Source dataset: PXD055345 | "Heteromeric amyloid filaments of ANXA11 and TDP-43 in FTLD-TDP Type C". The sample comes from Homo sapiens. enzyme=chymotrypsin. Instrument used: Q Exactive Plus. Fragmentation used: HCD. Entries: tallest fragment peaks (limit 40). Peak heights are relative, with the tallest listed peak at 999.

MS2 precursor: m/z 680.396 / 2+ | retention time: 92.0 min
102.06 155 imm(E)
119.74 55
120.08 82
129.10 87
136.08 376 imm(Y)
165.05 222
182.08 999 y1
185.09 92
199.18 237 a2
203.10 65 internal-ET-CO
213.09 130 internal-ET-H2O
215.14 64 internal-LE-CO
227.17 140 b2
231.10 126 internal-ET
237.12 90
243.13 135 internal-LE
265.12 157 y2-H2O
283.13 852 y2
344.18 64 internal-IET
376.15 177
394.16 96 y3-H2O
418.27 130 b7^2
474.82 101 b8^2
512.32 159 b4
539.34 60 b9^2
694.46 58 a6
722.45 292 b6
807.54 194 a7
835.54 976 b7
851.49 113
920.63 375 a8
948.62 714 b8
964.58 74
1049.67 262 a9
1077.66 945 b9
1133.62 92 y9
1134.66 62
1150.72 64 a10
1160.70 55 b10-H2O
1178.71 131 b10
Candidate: ILERPLLIETY [99%]
Formula: C64H106N14O18; Monoisotopic mass: 1358.7810 Da; Bond coverage: 7 of 10; From protein: Tumor protein p63-regulated gene 1-like protein (TPRG1L, Q5T0D9); Protein's organism: Homo sapiens; Precursor neutral mass: 1358.777 Da; Order taken from the database: E3-R4, P5-L6